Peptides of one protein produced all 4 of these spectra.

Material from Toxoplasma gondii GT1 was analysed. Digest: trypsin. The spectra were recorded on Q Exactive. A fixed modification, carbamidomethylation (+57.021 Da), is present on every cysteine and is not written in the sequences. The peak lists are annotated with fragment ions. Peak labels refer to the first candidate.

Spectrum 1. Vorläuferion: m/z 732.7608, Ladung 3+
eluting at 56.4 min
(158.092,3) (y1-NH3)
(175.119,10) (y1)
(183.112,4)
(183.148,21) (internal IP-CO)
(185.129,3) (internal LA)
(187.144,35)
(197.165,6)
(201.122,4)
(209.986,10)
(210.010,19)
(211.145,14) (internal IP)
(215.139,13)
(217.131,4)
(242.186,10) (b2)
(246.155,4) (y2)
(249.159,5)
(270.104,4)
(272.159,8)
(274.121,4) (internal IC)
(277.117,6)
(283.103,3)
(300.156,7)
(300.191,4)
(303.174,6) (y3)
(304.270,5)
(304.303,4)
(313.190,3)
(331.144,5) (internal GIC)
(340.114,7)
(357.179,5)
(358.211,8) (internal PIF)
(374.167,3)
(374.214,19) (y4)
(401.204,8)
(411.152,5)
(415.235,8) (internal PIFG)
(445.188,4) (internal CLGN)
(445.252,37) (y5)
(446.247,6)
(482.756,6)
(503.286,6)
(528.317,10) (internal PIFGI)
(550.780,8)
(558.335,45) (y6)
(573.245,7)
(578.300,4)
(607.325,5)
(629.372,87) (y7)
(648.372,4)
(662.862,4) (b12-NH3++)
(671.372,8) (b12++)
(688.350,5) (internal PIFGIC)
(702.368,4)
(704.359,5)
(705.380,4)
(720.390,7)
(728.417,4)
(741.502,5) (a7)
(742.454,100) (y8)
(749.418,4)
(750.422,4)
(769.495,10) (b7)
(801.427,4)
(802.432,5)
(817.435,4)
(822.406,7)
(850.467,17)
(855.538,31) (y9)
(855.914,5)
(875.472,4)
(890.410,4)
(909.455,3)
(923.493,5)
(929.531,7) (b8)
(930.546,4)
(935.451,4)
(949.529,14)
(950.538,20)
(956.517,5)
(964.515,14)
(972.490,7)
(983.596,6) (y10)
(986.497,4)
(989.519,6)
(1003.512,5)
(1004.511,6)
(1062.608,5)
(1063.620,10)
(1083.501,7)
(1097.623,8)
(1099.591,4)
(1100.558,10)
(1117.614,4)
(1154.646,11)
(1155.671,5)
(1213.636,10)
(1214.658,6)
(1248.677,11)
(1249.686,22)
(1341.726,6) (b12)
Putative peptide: KIPIFGICLGNQLLALAAGAR, probability 0.99
Looks chimeric with: TLGEIVTFVADAVK, charge 2, m/z 731.91; its peaks: 215.139 -> b2, 272.159 -> b3, 401.204 -> b4, 749.418 -> y7, 850.467 -> y8, 949.529 -> y9, 1248.677 -> y12

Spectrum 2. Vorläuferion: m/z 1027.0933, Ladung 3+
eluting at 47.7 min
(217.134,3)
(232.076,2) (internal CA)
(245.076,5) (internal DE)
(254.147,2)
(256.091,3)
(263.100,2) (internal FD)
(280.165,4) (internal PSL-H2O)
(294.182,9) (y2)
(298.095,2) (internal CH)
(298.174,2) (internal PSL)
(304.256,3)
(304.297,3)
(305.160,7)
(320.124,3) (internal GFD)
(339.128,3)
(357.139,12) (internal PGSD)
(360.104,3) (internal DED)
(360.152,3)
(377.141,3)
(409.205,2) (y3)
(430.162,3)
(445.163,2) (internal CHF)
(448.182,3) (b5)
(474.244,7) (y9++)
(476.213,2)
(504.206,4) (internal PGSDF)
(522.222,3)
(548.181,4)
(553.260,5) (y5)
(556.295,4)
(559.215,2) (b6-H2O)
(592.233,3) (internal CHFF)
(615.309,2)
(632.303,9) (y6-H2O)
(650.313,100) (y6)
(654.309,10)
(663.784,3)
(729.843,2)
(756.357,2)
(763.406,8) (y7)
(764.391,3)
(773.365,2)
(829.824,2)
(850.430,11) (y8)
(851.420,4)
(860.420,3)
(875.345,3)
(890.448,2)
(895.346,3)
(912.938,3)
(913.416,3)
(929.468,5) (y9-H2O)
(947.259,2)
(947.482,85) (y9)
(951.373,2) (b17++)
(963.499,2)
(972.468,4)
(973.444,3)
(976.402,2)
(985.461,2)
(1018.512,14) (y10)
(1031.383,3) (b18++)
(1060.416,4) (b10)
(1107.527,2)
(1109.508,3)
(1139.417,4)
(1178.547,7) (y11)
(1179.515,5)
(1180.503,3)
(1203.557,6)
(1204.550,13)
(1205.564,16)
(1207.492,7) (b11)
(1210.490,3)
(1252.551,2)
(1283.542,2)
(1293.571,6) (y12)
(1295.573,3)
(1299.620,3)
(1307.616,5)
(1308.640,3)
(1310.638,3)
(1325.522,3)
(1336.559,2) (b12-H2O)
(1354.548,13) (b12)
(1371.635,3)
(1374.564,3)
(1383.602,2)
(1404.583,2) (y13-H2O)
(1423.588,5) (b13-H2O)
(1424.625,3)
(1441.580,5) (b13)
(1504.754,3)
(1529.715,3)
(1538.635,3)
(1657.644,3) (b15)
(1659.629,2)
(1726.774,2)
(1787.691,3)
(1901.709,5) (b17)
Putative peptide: AGGFDESVCHFFSTDEDCAPSLPGSDFK, probability 0.99

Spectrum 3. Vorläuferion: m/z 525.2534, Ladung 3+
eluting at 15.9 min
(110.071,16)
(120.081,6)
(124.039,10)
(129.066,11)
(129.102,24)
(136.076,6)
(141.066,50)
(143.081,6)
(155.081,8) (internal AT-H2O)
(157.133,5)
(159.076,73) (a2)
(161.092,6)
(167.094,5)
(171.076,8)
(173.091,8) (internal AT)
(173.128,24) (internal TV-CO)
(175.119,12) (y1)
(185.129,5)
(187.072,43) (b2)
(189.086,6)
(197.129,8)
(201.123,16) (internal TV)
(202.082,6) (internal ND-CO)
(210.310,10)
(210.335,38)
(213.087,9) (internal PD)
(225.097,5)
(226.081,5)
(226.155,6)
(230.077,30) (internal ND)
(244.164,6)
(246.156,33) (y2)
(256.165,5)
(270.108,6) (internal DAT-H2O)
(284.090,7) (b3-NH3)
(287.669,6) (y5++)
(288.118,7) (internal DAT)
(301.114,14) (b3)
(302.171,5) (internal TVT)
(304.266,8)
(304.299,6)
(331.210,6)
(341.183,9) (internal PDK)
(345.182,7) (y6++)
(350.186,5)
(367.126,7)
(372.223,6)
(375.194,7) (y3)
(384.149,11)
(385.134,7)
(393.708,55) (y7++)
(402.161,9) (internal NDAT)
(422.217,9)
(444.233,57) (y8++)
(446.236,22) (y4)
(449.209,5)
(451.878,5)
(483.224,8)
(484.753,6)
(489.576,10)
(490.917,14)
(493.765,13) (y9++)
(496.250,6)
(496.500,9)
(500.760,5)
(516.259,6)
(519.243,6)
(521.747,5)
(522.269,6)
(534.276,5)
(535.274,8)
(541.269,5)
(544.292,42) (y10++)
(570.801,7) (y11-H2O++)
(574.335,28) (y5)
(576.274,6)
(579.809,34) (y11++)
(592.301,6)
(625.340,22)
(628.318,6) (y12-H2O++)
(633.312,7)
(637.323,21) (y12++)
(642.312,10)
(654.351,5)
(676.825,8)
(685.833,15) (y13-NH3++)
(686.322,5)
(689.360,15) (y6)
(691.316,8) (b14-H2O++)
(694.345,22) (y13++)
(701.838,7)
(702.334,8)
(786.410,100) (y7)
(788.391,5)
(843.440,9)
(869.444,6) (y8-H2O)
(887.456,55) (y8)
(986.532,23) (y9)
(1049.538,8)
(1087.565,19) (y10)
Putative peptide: GENDATVTPDKAEAR, probability 0.99

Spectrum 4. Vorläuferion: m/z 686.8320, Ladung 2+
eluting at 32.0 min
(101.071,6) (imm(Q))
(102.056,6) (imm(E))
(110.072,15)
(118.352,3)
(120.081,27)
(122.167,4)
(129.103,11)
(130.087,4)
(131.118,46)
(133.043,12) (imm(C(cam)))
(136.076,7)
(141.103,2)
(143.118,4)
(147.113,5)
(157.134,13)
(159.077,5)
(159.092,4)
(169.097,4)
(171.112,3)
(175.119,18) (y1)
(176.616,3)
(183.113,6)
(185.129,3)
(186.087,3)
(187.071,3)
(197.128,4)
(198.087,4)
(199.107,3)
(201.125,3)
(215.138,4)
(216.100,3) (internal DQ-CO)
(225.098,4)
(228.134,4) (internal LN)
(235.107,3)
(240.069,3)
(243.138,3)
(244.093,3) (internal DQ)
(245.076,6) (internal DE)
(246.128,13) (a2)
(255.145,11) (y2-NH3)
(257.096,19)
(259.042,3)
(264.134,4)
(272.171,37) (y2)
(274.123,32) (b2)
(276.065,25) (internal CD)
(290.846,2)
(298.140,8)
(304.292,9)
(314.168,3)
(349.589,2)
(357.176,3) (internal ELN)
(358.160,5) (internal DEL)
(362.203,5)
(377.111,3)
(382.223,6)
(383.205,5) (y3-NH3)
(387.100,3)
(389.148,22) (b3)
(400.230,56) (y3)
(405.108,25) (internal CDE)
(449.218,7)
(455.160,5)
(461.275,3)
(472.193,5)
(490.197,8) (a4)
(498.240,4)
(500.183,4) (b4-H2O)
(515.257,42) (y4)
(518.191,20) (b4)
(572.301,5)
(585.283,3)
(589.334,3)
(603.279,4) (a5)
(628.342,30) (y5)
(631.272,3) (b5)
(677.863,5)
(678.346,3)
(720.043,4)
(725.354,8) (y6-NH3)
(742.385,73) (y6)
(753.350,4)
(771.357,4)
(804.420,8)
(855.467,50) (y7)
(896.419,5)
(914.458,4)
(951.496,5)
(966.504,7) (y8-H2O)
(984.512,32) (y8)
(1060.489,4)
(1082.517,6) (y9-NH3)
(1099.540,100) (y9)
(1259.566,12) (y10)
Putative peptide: LCDELNIDQPR, probability 0.99

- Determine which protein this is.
  Carbamoylphosphate synthetase (TGGT1_215260, S7UPU1).